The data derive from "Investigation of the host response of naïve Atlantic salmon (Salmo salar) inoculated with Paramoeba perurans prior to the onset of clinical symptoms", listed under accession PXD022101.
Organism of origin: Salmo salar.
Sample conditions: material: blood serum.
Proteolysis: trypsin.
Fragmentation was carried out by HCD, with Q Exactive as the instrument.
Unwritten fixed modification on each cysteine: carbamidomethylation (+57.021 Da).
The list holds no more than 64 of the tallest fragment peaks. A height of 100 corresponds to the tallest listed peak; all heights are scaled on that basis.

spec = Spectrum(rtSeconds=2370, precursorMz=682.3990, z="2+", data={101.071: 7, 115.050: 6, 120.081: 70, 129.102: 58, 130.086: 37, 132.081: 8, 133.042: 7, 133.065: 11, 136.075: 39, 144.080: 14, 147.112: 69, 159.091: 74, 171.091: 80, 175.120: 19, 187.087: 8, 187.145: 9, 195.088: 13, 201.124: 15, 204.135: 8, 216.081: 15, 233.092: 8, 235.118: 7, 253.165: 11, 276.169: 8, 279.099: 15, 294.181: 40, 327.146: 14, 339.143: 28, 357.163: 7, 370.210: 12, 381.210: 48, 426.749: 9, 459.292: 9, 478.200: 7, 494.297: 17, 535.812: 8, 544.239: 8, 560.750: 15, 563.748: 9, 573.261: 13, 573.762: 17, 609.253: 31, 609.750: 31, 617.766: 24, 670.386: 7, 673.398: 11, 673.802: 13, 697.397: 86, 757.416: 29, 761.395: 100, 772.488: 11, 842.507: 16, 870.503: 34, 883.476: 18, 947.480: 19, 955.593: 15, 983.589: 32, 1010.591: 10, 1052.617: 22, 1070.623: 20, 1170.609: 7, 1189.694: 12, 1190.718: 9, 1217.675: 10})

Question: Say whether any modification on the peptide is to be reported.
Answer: No.

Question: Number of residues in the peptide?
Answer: Length: 12 residues.

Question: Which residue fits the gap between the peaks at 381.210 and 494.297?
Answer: Between the peaks lies a gap of 113.087, matching leucine or isoleucine (L/I), for which the residue mass is 113.084.

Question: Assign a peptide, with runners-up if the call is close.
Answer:
* IREGITSILSFK: 0.99

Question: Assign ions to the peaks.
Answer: 120.08 immonium F, 129.10 y1-H2O, 130.09 y1-NH3, 147.11 y1, 253.17 b2-NH3, 276.17 y2-H2O, 294.18 y2, 370.21 b7-H2O^2+, 381.21 y3, 426.75 b8-H2O^2+, 494.30 y4, 535.81 b10^2+, 670.39 b6, 673.40 precursor-H2O^2+, 757.42 b7, 842.51 a8, 870.50 b8, 955.59 a9, 983.59 b9, 1052.62 b10-H2O, 1070.62 b10, 1189.69 a11, 1217.68 b11

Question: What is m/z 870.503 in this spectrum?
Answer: The peak at m/z 870.503 is the ion b8, which here means the first 8 residues (IREGITSI), charge 1+.

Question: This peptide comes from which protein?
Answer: Complement C5 isoform X1 (c5, A0A1S3PRG9), residues 1064 to 1075.